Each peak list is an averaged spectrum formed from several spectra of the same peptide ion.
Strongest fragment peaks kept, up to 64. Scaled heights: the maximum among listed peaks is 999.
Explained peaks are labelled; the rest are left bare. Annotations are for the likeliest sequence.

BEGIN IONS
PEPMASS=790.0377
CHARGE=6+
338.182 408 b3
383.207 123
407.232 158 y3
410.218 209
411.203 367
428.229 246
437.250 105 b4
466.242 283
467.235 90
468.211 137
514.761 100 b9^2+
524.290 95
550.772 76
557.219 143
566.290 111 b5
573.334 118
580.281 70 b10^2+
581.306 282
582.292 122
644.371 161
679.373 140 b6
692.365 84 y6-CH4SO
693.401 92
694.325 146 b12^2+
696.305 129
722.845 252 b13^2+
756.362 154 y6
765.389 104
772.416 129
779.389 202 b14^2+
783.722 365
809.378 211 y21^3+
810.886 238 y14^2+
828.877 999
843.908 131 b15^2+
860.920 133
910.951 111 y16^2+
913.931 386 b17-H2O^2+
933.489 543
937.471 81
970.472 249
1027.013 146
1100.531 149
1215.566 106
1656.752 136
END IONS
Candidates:
- THVVELPDHMLDGLETGASVAHN[Deamidated]GC[Carbamidomethyl]C[Carbamidomethyl]LTVTEINGNHVSFDLM[Oxidation]K: 75%
- THVVELPDHMLDGLETGASVAHNGC[Carbamidomethyl]C[Carbamidomethyl]LTVTEIN[Deamidated]GNHVSFDLM[Oxidation]K: 10%

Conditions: The sample was obtained from Escherichia coli. Fragmentation method: HCD.